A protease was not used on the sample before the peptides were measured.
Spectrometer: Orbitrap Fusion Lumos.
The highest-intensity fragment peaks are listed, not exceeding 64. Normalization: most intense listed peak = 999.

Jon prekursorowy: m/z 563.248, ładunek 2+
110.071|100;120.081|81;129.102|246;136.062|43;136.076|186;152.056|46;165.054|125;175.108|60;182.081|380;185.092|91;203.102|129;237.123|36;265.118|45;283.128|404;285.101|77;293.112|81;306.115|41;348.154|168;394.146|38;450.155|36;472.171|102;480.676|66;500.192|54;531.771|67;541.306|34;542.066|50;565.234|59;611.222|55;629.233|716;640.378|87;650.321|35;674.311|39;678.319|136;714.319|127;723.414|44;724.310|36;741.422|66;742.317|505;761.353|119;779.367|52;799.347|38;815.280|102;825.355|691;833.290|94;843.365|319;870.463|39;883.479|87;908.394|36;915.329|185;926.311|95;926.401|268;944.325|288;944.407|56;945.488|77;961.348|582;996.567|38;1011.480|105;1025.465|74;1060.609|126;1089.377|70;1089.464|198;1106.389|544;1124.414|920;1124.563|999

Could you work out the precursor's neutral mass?
That works out to 1124.481 Da: (m/z − 1.00728) × 2.

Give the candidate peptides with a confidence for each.
HM(+15.99)NTEITTY (confidence 0.99)

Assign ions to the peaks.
[(110.07, "imm. H"), (136.08, "imm. Y"), (182.08, "y1"), (265.12, "y2-H2O"), (283.13, "y2"), (285.10, "b2"), (306.12, "b5-H2O 2+"), (500.19, "b4"), (565.23, "b5-CH4SO"), (611.22, "b5-H2O"), (629.23, "b5"), (678.32, "b6-CH4SO"), (714.32, "a6"), (724.31, "b6-H2O"), (742.32, "b6"), (779.37, "b7-CH4SO"), (825.36, "b7-H2O"), (843.37, "b7"), (926.40, "b8-H2O"), (944.41, "b8")]

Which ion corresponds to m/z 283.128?
m/z 283.128 = y2; the last 2 residues (TY), charge 1+.

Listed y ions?
y1 and y2.